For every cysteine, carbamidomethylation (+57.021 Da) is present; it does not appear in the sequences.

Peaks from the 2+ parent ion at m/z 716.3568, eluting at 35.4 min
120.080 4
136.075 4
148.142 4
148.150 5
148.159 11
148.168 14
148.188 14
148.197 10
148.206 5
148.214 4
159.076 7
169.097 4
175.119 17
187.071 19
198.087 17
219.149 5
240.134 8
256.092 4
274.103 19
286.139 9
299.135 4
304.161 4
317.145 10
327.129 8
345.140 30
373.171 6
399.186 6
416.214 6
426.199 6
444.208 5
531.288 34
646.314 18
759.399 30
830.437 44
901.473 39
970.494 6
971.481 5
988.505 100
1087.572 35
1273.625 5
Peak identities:
m/z 175.119: y1
m/z 304.161: y2
m/z 531.288: y4
m/z 646.314: y5
m/z 759.399: y6
m/z 830.437: y7
m/z 901.473: y8
m/z 988.505: y9
m/z 1087.572: y10
m/z 1273.625: y12
m/z 159.076: b2
m/z 345.140: b4
m/z 444.208: b5
m/z 970.494: y9-H2O
m/z 971.481: y9-NH3
m/z 198.087: b3-H2O
m/z 327.129: b4-H2O
m/z 426.199: b5-H2O
m/z 317.145: a4
m/z 416.214: a5
m/z 187.071: internal-GE
m/z 256.092: internal-SGE-H2O
m/z 274.103: internal-SGE
m/z 286.139: internal-GEV
m/z 373.171: internal-SGEV
Top hit: ASGEVSAALDNLER [high]
Mods: none | Precursor mass error: -0.8 ppm | Explained intensity: 83% | Backbone bonds with an ion: 10 of 13 | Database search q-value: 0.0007

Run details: Protease used: trypsin. Acquired on Orbitrap Fusion.